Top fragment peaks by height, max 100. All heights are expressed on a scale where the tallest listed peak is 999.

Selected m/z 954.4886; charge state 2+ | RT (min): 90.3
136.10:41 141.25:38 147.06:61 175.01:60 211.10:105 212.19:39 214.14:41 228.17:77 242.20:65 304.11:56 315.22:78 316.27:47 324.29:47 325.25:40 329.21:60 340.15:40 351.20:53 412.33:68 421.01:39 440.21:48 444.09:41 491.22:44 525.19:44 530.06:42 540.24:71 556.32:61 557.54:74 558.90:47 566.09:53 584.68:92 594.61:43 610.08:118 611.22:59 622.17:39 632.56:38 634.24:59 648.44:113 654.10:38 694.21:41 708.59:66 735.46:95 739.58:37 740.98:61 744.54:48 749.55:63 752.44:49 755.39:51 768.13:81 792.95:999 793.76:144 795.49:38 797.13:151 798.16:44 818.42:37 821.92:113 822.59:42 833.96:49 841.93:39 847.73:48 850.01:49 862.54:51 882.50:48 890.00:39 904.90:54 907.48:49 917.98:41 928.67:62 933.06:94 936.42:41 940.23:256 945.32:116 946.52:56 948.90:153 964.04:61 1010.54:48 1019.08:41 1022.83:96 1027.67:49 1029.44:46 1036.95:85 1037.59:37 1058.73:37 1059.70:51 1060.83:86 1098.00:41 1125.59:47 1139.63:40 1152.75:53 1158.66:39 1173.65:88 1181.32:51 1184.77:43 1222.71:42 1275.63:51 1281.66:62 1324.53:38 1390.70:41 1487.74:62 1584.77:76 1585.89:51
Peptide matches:
1. LPLPPGC(cam)LPTLWGSDER (prob. 0.99)
PTMs: carbamidomethylation on C7
Formula: C86H134N22O25S
Precursor mass error: +0.8 ppm
Observed mass: 1906.963 Da
Fragment matches:
y14 2+: 792.95
b2: 211.10
b7: 735.46
y10: 1173.65
y9: 1060.83
y14: 1584.77
y6: 749.55
y13: 1487.74
y1: 175.01
y2: 304.11
y14 iso1: 1585.89
y7: 862.54
b3: 324.29
y12: 1390.70

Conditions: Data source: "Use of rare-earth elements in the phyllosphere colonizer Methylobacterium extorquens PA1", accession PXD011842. Species: Methylorubrum extorquens PA1. Conditions of this sample: strain: PA1; material: bacterial cells. Digestion protease: trypsin. MS/MS on Orbitrap Fusion, fragmentation by HCD. MS2 resolution: low (0.5 m/z tolerance).